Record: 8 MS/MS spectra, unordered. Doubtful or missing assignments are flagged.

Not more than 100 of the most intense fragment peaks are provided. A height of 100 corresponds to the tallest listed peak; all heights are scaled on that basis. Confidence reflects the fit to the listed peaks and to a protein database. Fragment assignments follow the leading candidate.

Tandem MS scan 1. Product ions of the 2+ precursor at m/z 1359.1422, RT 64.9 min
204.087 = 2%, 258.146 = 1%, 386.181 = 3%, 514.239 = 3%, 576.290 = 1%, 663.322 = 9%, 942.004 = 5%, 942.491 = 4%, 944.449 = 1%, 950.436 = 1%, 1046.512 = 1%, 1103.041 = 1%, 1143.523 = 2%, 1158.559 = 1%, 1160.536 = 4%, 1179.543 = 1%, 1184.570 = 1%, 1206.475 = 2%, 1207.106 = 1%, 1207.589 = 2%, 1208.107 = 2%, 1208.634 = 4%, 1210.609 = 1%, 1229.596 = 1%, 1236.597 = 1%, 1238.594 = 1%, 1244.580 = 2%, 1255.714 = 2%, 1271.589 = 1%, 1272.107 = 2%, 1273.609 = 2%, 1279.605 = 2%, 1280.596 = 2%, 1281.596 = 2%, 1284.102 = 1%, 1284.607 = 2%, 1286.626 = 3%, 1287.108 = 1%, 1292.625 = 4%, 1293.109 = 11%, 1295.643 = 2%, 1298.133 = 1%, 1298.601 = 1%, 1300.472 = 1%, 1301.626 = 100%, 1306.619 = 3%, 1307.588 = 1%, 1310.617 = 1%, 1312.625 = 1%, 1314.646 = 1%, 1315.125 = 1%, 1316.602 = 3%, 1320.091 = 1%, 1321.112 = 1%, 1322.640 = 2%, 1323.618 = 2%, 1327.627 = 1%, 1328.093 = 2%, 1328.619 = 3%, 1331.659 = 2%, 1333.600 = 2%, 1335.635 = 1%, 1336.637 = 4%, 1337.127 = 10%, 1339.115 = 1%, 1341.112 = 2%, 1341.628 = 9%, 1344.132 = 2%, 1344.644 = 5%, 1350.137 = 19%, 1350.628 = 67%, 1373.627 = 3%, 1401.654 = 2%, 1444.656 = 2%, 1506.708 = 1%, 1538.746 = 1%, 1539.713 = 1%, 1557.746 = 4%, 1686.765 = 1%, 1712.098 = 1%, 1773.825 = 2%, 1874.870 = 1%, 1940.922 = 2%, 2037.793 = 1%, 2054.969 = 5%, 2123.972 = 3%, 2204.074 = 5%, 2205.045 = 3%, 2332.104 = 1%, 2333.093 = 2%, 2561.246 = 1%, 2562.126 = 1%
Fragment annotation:
ion	m/z
y5	576.290
y6	663.322
y9	950.436
y11	1179.543
y12	1316.602
y13	1373.627
y14	1444.656
y15	1557.746
y16	1686.765
y17	1773.825
y21	2204.074
y22	2332.104
y24^2+	1301.626
b3	386.181
b4	514.239
b8	944.449
b10	1160.536
b11	1273.609
b12	1344.644
b14	1538.746
b19	2054.969
y12-H2O	1298.601
y15-H2O	1539.713
y24-H2O^2+	1292.625
y24-NH3^2+	1293.109
b10-NH3	1143.523
b12-NH3	1327.627
b20-H2O	2123.972
p-H2O^2+	1350.137
p-NH3^2+	1350.628
AVS internal	258.146
y22 M+1	2333.093
Likeliest peptide: N[+0.9840]NRQPYAVSELAGHQTSAESWGTGR
Assignment confidence: 90%
Not ruled out: NN[+0.9840]RQPYAVSELAGHQTSAESWGTGR (confidence 5%)
Precursor error: +4.0 ppm
Backbone bonds with an ion: 13 of 24
Neutral mass: 2716.270 Da
Residues whose order the peaks leave open: N2-R3, P5-V8, Q15-T16, S17-E19, W21-R25

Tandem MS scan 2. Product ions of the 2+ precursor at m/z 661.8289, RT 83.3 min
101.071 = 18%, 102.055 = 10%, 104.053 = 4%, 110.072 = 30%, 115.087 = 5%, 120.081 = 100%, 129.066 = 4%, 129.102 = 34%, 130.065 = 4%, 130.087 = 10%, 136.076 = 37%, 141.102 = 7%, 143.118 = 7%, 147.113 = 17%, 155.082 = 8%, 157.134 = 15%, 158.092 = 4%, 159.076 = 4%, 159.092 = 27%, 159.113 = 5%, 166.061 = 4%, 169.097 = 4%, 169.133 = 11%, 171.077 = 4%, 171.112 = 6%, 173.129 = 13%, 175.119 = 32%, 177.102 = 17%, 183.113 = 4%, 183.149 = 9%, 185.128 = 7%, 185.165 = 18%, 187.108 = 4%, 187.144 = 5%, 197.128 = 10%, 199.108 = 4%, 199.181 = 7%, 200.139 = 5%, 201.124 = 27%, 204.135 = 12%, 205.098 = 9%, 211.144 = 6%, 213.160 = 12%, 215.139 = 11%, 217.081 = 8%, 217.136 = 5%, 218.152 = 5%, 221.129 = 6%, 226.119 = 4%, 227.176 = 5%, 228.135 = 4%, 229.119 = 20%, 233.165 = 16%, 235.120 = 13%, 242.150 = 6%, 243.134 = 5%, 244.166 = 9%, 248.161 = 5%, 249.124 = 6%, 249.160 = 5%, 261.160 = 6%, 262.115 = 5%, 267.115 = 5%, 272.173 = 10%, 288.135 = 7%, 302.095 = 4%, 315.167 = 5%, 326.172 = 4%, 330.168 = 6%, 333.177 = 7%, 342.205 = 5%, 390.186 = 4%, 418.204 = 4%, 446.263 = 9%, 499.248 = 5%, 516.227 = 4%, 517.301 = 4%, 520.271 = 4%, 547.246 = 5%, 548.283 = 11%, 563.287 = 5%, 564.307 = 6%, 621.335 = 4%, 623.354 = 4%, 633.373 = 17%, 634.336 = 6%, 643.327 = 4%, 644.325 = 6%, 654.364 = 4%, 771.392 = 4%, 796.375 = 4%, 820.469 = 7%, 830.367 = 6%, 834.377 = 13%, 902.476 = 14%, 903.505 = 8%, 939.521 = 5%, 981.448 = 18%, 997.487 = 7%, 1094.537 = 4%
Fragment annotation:
ion	m/z
y1	175.119
y3	418.204
y4	547.246
y6	834.377
y7	981.448
y8	1094.537
b2	229.119
b3	342.205
y1-NH3	158.092
a2	201.124
imm. E	102.055
imm. F	120.081
Likeliest peptide: DLIFC[+71.0371]LENER
Assignment confidence: 70%
Not ruled out: anything else (confidence 30%)
Neutral mass: 1321.643 Da

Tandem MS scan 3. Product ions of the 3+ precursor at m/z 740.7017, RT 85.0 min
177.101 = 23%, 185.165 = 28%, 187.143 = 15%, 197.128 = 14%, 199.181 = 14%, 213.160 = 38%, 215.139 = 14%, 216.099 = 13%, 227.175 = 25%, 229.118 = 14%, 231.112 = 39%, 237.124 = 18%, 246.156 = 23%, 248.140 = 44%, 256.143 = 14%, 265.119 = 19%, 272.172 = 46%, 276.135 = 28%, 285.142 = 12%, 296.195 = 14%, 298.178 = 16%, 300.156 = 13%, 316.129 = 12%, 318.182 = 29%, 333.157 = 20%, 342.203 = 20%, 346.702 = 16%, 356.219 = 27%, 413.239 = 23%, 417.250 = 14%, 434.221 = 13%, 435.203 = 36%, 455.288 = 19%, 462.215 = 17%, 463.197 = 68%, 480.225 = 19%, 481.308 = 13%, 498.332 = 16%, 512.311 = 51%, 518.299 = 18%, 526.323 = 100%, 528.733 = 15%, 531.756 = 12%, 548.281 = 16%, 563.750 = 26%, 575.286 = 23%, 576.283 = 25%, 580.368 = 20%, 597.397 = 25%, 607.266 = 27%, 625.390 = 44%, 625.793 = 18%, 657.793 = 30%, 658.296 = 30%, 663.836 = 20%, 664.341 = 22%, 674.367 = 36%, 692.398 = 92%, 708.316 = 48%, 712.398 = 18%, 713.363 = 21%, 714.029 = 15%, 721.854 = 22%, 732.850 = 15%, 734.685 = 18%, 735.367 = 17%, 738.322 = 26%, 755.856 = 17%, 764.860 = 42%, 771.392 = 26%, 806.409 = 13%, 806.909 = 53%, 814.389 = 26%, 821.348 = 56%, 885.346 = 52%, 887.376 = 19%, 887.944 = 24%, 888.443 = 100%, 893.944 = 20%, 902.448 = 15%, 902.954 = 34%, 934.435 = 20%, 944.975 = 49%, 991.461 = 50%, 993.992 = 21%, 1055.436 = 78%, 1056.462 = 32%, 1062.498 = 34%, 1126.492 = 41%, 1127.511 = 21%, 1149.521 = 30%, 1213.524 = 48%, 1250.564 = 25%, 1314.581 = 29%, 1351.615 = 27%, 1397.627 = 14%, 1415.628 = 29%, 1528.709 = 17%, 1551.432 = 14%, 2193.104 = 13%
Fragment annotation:
ion	m/z
y2	246.156
y6	738.322
y7	885.346
y10	1126.492
y10^2+	563.750
y11	1213.524
y11^2+	607.266
y12	1314.581
y12^2+	657.793
y13	1415.628
y13^2+	708.316
y14	1528.709
y14^2+	764.860
y15^2+	814.389
b2	276.135
b3	333.157
b4	480.225
y8-CH4SO	934.435
y9-CH4SO	991.461
y10-CH4SO	1062.498
y10-CH4SO^2+	531.756
y12-CH4SO^2+	625.793
y13-H2O	1397.627
y14-H2O^2+	755.856
b3-NH3	316.129
b4-H2O	462.215
b4-NH3	463.197
b5-NH3	576.283
b6-H2O	674.367
a2	248.140
p-H2O^3+	734.685
SAG internal	216.099
GFI internal	318.182
GFIV internal	417.250
y12^2+ M+1	658.296
Likeliest peptide: QFGFIVLTTSAGIM[+15.9949]D[-18.0106]HEEAR
Assignment confidence: 45%
Not ruled out: QFGFIVLTTSAGIM[+15.9949]DHE[-18.0106]EAR (confidence 20%); QFGFIVLTTSAGIM[+15.9949]DHEE[-18.0106]AR (confidence 20%)
Neutral mass: 2219.083 Da

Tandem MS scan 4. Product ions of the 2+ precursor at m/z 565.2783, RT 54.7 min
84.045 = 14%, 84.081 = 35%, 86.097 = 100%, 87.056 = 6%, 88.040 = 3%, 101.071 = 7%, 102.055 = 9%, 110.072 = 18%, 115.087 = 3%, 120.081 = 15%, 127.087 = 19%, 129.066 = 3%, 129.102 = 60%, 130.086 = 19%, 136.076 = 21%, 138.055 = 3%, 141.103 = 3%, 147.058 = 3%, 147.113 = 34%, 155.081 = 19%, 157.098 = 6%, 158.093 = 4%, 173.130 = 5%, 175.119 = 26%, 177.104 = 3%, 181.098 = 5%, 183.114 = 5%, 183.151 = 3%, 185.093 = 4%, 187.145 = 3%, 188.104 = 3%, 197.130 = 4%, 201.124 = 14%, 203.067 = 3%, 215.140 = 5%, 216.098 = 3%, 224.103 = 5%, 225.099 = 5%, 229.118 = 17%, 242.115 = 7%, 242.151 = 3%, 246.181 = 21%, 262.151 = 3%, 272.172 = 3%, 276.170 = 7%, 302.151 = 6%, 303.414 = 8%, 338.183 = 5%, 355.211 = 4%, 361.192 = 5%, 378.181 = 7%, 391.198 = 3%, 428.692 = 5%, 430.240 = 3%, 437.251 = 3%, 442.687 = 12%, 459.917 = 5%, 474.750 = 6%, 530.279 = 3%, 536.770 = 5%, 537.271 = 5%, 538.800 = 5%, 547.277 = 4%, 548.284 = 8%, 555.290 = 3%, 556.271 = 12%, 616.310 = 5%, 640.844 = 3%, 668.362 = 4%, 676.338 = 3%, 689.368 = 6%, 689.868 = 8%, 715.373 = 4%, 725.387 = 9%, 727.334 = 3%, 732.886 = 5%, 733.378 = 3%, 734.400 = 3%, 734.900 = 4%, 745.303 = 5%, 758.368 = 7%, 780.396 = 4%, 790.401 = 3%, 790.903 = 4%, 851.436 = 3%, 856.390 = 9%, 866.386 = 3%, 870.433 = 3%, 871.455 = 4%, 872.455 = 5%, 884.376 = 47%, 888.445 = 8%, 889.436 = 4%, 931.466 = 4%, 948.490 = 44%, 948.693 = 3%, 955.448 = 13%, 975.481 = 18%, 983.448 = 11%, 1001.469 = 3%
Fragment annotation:
ion	m/z
y1	147.113
y2	246.181
y6	668.362
y7	725.387
y8	888.445
y9	975.481
y10^2+	536.770
b2	155.081
b3	242.115
b9	884.376
b10	983.448
y1-H2O	129.102
y1-NH3	130.086
y5-H2O	537.271
y8-H2O	870.433
b3-H2O	224.103
a2	127.087
a9	856.390
a10	955.448
p-H2O^2+	556.271
imm. K-NH3	84.081
imm. L/I	86.097
imm. Y	136.076
Likeliest peptide: GPSYGLSAEVK plus a sodium ion in place of a proton (+21.982 Da), site not determined
Assignment confidence: 90%
Not ruled out: none
Neutral mass: 1128.542 Da

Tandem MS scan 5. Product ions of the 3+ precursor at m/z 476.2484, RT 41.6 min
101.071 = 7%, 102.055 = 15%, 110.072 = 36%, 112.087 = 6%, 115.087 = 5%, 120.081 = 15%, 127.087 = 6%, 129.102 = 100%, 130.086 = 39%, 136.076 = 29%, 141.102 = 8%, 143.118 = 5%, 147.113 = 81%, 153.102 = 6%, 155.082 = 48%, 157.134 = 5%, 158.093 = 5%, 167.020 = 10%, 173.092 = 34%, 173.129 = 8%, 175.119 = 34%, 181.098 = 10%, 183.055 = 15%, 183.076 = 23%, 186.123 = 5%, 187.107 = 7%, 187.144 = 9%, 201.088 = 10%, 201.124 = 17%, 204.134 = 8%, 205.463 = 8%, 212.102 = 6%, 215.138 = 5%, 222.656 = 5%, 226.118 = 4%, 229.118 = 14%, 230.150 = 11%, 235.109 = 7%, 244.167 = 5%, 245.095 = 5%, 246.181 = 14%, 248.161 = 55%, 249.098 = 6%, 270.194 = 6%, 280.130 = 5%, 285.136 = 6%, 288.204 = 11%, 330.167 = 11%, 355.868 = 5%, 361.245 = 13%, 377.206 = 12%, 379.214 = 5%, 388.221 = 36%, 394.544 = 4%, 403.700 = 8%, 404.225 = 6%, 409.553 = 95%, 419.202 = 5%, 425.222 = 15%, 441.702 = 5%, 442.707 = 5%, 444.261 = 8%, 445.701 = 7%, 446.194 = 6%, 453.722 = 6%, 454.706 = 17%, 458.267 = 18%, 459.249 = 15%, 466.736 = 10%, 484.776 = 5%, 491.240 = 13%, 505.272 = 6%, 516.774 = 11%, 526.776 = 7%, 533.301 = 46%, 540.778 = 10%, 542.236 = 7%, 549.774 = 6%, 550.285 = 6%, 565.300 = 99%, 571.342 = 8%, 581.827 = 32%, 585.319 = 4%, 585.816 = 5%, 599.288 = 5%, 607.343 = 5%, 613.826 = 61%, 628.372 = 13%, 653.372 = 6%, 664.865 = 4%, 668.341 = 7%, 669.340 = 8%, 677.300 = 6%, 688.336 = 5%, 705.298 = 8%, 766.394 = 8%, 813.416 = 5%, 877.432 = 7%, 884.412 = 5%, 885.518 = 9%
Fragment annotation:
ion	m/z
y1	147.113
y2	246.181
y3^2+	173.129
y5	628.372
y8^2+	516.774
y9^2+	565.300
y9^3+	377.206
y10^2+	613.826
y10^3+	409.553
b2	201.088
y1-H2O	129.102
y1-NH3	130.086
y8-CH4SO^2+	484.776
y9-CH4SO^2+	533.301
y10-CH4SO^2+	581.827
b2-H2O	183.076
b3-H2O	280.130
a1	102.055
a2	173.092
PPM[+15.9949]EK internal	599.288
Likeliest peptide: EAPPM[+15.9949]EKPE[+57.0215]VVK
Assignment confidence: 50%
Not ruled out: EAPPM[+15.9949]E[+57.0215]KPEVVK (confidence 10%); EAPPM[+15.9949]EK[+57.0215]PEVVK (confidence 5%); anything else (confidence 35%)
Neutral mass: 1425.723 Da

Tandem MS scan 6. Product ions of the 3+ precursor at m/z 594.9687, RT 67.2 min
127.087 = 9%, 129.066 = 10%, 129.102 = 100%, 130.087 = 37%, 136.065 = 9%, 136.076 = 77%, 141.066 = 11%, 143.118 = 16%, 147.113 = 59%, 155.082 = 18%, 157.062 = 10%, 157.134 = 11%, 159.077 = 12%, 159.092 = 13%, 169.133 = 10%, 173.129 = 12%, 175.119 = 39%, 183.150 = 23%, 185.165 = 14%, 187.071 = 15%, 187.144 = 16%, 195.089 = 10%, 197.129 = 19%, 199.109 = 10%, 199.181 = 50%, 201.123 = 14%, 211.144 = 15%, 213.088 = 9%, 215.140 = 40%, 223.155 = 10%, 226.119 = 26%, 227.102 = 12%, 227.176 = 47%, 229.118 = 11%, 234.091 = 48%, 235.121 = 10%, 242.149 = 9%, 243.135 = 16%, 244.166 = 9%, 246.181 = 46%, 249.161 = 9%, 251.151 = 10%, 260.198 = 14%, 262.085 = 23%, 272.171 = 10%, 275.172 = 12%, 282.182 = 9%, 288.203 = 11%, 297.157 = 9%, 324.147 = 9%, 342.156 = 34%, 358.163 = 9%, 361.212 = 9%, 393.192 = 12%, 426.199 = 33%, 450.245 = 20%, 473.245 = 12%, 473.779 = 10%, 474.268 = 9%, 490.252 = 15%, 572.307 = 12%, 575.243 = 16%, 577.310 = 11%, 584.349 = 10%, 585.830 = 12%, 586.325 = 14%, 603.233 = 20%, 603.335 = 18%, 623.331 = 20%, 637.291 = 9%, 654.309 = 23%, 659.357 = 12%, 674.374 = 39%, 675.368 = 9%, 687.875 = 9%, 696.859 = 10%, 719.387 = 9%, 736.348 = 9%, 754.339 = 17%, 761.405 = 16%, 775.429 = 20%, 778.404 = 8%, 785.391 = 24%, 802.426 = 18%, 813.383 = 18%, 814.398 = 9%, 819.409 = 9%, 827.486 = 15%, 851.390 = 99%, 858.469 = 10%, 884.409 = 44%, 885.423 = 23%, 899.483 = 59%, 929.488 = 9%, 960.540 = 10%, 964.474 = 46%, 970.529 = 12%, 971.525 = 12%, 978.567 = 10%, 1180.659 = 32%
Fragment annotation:
ion	m/z
y1	147.113
y2	246.181
y3	361.212
y4	490.252
y5	603.335
y6	674.374
y7	802.426
y8	899.483
y8^2+	450.245
y9	970.529
y11	1180.659
y12^2+	659.357
y13^2+	687.875
y14^2+	761.405
b2	262.085
b5	603.233
b7	813.383
b8	884.409
y1-H2O	129.102
y1-NH3	130.087
y7-NH3	785.391
a2	234.091
a5	575.243
PLA internal	282.182
APQ internal	297.157
FGH internal	342.156
LED internal	358.163
PQALED internal	654.309
y9 M+1	971.525
Likeliest peptide: SC[+71.0371]FGHPLAPQALEDVK
Assignment confidence: 70%
Not ruled out: anything else (confidence 30%)
Neutral mass: 1781.884 Da

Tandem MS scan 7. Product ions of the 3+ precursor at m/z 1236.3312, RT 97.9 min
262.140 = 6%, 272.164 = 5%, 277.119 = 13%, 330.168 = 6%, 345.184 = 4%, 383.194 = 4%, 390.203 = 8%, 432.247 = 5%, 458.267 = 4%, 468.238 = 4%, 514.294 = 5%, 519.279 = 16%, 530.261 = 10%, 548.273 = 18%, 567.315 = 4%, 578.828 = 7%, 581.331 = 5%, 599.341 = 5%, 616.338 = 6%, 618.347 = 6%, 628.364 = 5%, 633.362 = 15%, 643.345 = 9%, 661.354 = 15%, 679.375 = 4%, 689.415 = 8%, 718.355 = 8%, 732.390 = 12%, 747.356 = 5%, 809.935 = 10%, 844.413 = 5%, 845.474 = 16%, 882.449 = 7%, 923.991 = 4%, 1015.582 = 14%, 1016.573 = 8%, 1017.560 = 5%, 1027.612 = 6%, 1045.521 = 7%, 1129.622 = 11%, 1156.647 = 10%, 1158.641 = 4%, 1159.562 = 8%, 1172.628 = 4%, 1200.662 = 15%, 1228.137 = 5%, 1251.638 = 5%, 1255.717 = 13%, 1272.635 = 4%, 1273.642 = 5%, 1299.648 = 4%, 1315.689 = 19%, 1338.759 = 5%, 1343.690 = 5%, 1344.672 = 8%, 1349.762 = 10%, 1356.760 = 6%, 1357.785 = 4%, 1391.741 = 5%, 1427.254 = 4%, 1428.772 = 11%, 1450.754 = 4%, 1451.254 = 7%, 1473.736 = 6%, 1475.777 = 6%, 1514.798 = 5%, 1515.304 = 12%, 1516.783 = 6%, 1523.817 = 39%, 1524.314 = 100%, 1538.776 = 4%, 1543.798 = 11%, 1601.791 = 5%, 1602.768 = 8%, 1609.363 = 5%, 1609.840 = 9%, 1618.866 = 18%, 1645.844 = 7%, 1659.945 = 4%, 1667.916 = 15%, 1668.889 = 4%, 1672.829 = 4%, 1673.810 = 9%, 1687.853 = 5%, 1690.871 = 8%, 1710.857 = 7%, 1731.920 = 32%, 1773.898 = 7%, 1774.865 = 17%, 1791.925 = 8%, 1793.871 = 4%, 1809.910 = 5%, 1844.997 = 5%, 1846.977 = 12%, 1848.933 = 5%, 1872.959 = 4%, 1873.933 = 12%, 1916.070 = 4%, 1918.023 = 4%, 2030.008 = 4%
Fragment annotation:
ion	m/z
y2	262.140
y4	432.247
y5	519.279
y6	618.347
y7	732.390
y8	845.474
y10	1015.582
y11	1129.622
y12	1200.662
y13	1315.689
y14	1428.772
y15	1543.798
y16	1690.871
y17	1791.925
y29^2+	1523.817
b2	277.119
b3	390.203
b5	548.273
b6	661.354
b13	1349.762
b18	1916.070
y17-H2O	1773.898
y18-H2O	1872.959
y29-NH3^2+	1515.304
b5-H2O	530.261
b6-H2O	643.345
a6	633.362
EVT internal	330.168
PQIEV internal	567.315
y29^2+ M+1	1524.314
Likeliest peptide: FELTGIPPAPR[+14.0157]GVPQIEVTFDIDANGILNVSAVDK
Assignment confidence: 80%
Not ruled out: anything else (confidence 20%)
Neutral mass: 3705.972 Da

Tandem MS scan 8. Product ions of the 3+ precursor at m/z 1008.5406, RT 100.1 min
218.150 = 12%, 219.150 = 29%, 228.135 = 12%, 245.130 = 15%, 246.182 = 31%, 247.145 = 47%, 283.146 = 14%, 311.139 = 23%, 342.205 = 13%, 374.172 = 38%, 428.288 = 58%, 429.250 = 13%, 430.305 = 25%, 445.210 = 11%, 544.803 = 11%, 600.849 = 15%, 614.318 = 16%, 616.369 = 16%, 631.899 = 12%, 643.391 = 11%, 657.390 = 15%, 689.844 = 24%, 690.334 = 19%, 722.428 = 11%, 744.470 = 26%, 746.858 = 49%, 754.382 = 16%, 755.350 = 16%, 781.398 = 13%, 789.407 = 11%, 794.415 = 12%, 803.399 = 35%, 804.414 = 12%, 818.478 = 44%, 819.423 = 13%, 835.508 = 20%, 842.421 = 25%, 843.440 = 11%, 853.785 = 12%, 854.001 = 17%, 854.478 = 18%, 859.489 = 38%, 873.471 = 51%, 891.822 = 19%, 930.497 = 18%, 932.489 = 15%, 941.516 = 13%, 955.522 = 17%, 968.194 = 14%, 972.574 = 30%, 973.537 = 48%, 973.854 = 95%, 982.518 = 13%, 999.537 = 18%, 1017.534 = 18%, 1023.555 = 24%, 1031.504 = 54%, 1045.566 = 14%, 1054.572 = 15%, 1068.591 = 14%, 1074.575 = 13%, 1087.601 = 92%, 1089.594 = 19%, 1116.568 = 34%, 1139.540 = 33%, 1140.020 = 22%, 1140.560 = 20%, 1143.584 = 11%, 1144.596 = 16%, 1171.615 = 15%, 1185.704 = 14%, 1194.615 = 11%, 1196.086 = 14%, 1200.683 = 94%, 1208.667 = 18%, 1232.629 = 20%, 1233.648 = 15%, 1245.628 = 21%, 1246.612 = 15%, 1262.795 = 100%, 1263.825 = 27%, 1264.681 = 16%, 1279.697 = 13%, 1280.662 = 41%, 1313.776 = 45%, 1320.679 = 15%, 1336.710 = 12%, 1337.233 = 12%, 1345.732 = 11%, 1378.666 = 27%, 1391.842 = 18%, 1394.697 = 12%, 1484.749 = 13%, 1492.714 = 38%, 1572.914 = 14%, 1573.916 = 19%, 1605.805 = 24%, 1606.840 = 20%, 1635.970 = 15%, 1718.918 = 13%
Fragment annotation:
ion	m/z
y2	246.182
y4	430.305
y6	616.369
y7	744.470
y8	859.489
y9	972.574
y10	1087.601
y11	1200.683
y11^2+	600.849
y12	1313.776
y12^2+	657.390
y18^2+	1023.555
y21^2+	1232.629
b2	247.145
y22-NH3^2+	1280.662
b4-H2O	429.250
a2	219.150
LLD internal	342.205
Likeliest peptide: VFLSLME[+57.0215]TGWFDNLLLDIDKADAIVK
Assignment confidence: 25%
Not ruled out: VFLSLMETGWFD[+57.0215]NLLLDIDKADAIVK (confidence 25%); VFLSLM[+57.0215]ETGWFDNLLLDIDKADAIVK (confidence 20%); anything else (confidence 30%)
Neutral mass: 3022.600 Da

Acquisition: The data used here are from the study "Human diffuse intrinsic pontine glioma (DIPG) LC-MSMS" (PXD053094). The origin of the sample is Homo sapiens. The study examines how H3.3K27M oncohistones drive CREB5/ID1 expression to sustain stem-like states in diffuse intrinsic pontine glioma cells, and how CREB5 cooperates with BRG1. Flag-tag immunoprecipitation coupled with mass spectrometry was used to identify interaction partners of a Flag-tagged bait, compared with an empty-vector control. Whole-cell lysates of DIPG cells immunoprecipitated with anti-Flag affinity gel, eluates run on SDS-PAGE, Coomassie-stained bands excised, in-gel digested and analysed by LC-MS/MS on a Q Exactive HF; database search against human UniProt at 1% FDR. Sample details: material: anti-Flag immunoprecipitate from whole-cell lysate; extract: Flag affinity pull-down, SDS-PAGE gel bands. Proteolysis was carried out with trypsin. MS/MS on Q Exactive HF, fragmentation by HCD.